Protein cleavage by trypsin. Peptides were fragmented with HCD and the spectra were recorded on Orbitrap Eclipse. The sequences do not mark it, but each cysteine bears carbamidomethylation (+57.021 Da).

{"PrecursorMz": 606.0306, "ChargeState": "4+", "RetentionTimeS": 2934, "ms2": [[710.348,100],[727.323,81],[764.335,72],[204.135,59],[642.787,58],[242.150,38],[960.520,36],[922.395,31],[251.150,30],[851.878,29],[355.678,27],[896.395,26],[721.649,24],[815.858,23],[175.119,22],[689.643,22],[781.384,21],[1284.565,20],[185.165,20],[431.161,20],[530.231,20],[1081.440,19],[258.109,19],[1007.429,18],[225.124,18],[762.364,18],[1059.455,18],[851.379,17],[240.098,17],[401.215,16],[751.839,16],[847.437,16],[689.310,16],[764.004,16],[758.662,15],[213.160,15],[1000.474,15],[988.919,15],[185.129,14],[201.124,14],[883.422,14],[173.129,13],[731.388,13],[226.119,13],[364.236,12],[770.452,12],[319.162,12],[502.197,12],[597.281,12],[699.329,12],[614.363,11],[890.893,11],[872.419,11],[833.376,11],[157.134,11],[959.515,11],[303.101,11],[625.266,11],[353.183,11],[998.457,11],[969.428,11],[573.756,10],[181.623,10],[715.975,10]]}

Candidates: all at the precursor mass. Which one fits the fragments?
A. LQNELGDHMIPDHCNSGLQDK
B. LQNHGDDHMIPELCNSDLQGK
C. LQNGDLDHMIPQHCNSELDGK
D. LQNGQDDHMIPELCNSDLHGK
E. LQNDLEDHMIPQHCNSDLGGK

C

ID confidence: confident
Assignments: 204.14 is y2; 225.12 is b2-NH3; 242.15 is b2; 319.16 is y3; 530.23 is y9++; 642.79 is y11++; 689.31 is y18+++; 689.64 is y18+++ M+1; 699.33 is y12++; 727.32 is y19+++; 762.36 is y7; 833.38 is y14++; 890.89 is y15++; 922.40 is y8; 1007.43 is b9-NH3; 1059.46 is y9; 1284.57 is y11